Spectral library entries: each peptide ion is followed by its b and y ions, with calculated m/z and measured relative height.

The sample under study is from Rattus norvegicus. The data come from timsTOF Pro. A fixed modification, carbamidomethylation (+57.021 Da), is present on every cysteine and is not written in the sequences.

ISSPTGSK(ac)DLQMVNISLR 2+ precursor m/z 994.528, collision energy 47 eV
288.203 865 y2
375.235 999 y3
486.256 250 b5
488.319 455 y4
543.277 535 b6
602.362 580 y5
701.430 535 y6
800.415 80 b8
832.471 384 y7
915.442 223 b9
960.530 571 y8
1028.526 241 b10
1073.614 553 y9
1156.584 187 b11
1188.641 437 y10
1358.746 339 y11
1502.800 89 y13
1603.847 312 y14
1613.820 187 b15

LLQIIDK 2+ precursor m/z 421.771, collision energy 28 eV
227.175 255 b2
262.140 104 y2
355.234 117 b3
375.224 328 y3
468.318 146 b4
616.366 999 y5
696.429 101 b6
729.451 315 y6

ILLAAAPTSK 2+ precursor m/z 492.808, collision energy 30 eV
227.175 420 b2
234.145 360 y2
340.259 333 b3
411.297 404 b4
432.245 726 y4
503.282 371 y5
574.320 410 y6
645.357 819 y7
758.441 999 y8
871.525 470 y9